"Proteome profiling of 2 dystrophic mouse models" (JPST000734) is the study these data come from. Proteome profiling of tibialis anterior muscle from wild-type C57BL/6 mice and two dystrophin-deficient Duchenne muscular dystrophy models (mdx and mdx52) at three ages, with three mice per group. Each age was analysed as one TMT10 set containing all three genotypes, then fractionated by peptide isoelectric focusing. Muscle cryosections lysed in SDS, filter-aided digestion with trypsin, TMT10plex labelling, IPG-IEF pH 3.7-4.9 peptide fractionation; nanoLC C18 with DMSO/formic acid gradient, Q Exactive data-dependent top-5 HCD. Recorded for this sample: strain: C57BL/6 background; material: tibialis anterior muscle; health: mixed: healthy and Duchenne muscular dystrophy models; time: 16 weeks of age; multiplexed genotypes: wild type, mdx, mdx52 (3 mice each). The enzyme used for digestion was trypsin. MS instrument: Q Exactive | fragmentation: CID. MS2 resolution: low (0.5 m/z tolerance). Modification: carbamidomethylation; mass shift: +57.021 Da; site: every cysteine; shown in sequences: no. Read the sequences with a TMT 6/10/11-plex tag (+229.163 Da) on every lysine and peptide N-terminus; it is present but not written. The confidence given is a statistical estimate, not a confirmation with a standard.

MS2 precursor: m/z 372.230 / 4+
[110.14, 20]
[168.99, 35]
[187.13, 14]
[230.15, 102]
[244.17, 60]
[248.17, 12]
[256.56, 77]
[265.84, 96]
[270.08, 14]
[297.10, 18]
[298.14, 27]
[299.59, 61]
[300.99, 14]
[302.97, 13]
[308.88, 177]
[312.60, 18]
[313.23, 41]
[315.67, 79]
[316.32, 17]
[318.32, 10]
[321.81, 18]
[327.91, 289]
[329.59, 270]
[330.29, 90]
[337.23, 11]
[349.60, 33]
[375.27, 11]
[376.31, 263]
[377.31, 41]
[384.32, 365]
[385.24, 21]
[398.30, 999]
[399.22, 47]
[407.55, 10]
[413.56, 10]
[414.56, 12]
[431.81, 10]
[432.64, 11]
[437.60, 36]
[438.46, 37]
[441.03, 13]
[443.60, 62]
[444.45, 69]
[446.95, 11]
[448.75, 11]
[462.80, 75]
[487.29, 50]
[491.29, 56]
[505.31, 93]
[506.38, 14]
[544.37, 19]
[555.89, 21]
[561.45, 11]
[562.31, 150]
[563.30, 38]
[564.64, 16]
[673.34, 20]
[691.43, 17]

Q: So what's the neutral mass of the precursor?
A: The m/z less the proton mass (1.00728), all multiplied by 4, is 1484.891 Da.

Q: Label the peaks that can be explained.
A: b4+++ = 308.88 | b5+++ = 327.91 | b2++ = 329.59 | y1 = 376.31 | y1 13C = 377.31 | b3++ = 398.30 | b4++ = 462.80 | y2-H2O = 487.29 | b5++ = 491.29 | y2 = 505.31 | y2 13C = 506.38 | b6++ = 555.89 | y3 = 562.31 | y3 13C = 563.30 | y4-H2O = 673.34

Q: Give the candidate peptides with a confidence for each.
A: AKHEGEK (confidence 99%)

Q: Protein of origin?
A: Nebulin (Neb, A0A571BF58), residues 770 to 776; it is shared, with other genes numbering 1.

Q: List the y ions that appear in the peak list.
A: y1, y2 and y3.

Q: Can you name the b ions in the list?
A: b2, b3, b4, b5 and b6.

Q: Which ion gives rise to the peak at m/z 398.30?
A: Peak m/z 398.30 -> b3++: the first 3 residues (AKH), charge 2+.